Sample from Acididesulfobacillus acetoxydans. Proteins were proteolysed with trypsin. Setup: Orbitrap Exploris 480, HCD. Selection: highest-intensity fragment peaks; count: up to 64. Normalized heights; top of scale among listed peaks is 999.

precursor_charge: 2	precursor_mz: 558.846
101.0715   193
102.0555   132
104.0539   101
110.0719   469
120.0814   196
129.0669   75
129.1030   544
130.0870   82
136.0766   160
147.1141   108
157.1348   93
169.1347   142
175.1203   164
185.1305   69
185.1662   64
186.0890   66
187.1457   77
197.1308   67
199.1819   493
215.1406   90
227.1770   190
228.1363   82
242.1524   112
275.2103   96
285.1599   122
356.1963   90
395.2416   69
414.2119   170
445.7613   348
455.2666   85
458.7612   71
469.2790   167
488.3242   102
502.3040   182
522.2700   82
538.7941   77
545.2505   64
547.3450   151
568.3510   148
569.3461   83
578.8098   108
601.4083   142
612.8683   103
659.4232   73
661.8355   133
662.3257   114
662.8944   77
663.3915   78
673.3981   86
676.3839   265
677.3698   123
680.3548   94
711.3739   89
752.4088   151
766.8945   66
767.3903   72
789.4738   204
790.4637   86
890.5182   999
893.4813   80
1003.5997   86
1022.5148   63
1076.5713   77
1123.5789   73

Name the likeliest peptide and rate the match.
IITLEKMLR (secure, 99%)

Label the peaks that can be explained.
mz,ion
890.5182,y7
199.1819,a2
445.7613,y7(2+)
676.3839,y5
789.4738,y6
227.1770,b2
502.3040,y8(2+)
175.1203,y1
547.3450,y4
102.0555,imm(E)
104.0539,imm(M)
1003.5997,y8
395.2416,y6(2+)
Likely co-fragmented peptide: LAGGVAVIQVGAATETEMKEKK (4+, m/z 558.31): y1 147.1141, b2 185.1305, b3 242.1524, y2 275.2103, b6 469.2790, b7 568.3510, y5 663.3915, y7 893.4813, y9 1123.5789